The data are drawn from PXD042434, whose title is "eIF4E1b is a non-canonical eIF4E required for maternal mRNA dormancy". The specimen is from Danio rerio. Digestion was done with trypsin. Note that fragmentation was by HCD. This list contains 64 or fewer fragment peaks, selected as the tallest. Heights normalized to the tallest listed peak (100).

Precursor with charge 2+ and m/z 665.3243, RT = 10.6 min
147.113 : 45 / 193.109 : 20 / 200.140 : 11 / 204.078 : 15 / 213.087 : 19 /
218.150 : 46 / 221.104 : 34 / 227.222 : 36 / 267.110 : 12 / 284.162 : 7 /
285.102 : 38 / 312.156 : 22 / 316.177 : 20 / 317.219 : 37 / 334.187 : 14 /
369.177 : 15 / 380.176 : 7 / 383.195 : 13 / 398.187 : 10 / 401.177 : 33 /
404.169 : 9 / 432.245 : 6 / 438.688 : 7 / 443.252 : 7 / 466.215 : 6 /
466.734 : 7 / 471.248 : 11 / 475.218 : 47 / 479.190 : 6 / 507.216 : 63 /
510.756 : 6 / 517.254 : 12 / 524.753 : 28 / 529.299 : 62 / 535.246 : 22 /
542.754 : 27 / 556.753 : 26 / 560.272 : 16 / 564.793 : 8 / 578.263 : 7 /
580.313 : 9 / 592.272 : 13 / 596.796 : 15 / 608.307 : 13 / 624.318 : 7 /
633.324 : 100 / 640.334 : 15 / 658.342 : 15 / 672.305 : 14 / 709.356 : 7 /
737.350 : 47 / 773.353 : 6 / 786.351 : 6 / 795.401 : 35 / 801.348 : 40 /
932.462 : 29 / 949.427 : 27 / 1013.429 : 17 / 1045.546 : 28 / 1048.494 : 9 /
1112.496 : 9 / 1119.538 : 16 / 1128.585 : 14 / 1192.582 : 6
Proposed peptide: HM[+15.9949]LHHEPDVAK (prob. 0.99)
Elemental formula: C57H88N18O17S; Calculated monoisotopic mass: 1328.6296 Da; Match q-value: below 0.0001; Order taken from the database: none
Annotated peaks: y1 (147.113); y2-H2O (200.140); int PD (213.087); y2 (218.150); b2-CH4SO (221.104); int HE (267.110); b2 (285.102); int PDV (312.156); y3 (317.219); b3-CH4SO (334.187); b3-H2O (380.176); int PDVA (383.195); b3 (398.187); b6++ (401.177); int HHE (404.169); y4 (432.245); y8++ (466.734); b4-CH4SO (471.248); int HEPD (479.190); b8++ (507.216); int LHHE (517.254); y5 (529.299); b4 (535.246); b9++ (556.753); y10-CH4SO++ (564.793); b10++ (592.272); y10++ (596.796); b5-CH4SO (608.307); parent-CH4SO++ (633.324); y6-H2O (640.334); y6 (658.342); b5 (672.305); b6-CH4SO (737.350); a6 (773.353); y7 (795.401); b6 (801.348); y8 (932.462); b8-CH4SO (949.427); b8 (1013.429); y9 (1045.546); b9-CH4SO (1048.494); b9 (1112.496); b10-CH4SO (1119.538); y10-CH4SO (1128.585); y10 (1192.582)